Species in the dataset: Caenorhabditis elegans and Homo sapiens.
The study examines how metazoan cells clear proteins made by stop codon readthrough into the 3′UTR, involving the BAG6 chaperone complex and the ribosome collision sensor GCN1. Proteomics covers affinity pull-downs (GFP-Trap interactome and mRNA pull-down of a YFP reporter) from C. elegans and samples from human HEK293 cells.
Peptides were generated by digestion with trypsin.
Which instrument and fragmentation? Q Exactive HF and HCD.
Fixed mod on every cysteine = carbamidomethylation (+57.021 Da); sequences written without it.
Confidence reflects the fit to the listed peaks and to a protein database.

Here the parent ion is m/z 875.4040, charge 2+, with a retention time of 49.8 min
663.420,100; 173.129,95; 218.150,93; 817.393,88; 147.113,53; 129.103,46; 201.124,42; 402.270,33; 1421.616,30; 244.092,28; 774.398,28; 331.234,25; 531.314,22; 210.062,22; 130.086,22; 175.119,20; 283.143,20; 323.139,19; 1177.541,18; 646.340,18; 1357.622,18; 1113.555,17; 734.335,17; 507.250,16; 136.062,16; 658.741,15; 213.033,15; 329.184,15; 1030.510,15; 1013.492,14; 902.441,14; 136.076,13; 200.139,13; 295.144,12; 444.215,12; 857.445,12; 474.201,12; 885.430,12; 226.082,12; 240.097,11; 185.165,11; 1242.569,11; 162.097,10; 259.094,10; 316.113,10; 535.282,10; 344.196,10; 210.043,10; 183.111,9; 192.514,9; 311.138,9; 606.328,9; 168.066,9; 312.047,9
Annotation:
173.129,a2
218.150,y2
147.113,y1
129.103,y1-H2O
201.124,b2
402.270,y4
1421.616,y12
244.092,int. QD
774.398,y7
331.234,y3
531.314,y5
130.086,y1-NH3
1177.541,y10
646.340,y6
1357.622,y12-CH4SO
1113.555,y10-CH4SO
507.250,y9-NH3++
329.184,b3
1030.510,y9
1013.492,y9-NH3
902.441,y8
200.139,y2-H2O
444.215,b4
885.430,y8-NH3
316.113,int. DEA
183.111,b2-H2O
Sequences that fit:
- SLQDEM(ox)QQQDEAIAK	secure, 99%
Theoretical neutral mass: 1748.7887 Da; Cleavages seen: 13 of 14; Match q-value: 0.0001; Protein match: Myosin-4 (unc-54, P02566); Protein positions: 986-1000